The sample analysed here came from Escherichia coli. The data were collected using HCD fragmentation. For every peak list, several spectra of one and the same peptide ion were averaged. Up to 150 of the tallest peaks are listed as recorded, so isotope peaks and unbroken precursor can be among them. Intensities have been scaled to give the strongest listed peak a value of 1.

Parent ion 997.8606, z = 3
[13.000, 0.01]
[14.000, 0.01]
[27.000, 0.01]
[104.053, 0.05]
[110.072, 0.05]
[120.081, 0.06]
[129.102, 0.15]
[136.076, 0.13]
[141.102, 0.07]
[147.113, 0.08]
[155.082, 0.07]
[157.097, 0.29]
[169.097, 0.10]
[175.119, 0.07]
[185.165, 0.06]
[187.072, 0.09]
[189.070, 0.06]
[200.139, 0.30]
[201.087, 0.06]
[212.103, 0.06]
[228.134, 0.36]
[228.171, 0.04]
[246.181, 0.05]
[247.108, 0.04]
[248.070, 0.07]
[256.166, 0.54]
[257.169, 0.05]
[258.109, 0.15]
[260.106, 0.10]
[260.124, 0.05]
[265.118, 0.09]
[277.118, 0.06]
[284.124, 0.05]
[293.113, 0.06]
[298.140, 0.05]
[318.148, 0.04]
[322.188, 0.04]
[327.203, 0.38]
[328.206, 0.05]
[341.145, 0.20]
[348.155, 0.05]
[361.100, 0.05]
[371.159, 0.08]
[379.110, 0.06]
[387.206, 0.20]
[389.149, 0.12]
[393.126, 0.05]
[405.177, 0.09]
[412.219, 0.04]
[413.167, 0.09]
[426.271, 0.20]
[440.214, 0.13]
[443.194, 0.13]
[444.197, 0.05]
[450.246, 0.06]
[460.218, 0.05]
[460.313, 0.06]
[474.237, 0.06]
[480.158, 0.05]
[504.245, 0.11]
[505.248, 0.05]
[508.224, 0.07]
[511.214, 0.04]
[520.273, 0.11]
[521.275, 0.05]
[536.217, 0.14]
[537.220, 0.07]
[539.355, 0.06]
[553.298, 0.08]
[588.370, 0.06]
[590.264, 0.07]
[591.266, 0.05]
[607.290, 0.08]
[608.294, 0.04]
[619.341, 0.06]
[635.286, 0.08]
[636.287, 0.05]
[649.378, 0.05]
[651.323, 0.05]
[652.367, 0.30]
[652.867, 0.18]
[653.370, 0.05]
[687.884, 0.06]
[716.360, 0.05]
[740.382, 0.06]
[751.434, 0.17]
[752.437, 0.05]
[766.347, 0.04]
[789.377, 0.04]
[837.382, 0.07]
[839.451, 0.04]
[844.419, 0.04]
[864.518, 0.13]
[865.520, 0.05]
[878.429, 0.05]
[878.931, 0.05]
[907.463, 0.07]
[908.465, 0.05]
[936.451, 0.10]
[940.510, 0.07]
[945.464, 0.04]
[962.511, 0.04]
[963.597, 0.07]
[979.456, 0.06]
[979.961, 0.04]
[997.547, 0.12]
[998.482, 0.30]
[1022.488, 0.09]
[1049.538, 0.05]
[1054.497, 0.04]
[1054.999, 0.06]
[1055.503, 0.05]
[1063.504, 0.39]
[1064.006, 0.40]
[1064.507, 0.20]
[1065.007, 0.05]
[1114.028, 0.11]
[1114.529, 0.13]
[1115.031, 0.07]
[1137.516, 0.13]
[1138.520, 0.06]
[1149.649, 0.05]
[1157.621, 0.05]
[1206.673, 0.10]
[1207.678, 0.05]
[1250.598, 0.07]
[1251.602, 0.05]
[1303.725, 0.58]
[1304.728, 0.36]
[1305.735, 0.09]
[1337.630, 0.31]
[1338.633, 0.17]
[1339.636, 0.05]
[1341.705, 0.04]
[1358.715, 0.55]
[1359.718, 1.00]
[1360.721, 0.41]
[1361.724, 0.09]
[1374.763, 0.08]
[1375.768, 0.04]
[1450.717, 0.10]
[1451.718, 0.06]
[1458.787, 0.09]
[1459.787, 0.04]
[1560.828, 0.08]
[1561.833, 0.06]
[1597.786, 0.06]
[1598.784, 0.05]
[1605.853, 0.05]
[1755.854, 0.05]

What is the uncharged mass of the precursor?
2990.560 Da, i.e. (m/z − 1.00728) × 3.

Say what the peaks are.
129.102: y1-H2O, 136.076: imm Y, 147.113: y1, 200.139: a2, 212.103: PGG internal, 228.134: b2, 228.171: y2-H2O, 246.181: y2, 258.109: GEA internal, 298.140: EAP internal, 327.203: b3, 328.206: b3 isotope, 341.145: PGGE internal, 426.271: b4, 440.214: PGGEV internal, 460.313: y4, 539.355: b5, 553.298: PGGEVI internal, 588.370: y5, 652.367: y12 2+, 652.867: y12 2+ isotope, 653.370: y12 2+ 2nd isotope, 687.884: y13 2+, 751.434: y6, 752.437: y6 isotope, 864.518: y7, 865.520: y7 isotope, 940.510: b9, 1149.649: y10, 1206.673: y11, 1207.678: y11 isotope, 1303.725: y12, 1304.728: y12 isotope, 1305.735: y12 2nd isotope, 1374.763: y13, 1375.768: y13 isotope, 1560.828: y15, 1561.833: y15 isotope

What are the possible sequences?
{"NIVVLTDNAGYTGIGEAPGGEVIYQTLVK": "near certain"}

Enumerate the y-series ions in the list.
y1, y2, y4, y5, y6, y7, y10, y11, y12, y13 and y15.

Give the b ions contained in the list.
b2, b3, b4, b5 and b9.

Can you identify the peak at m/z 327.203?
m/z 327.203 is labelled b3, which refers to the first 3 residues (NIV), charge 1+.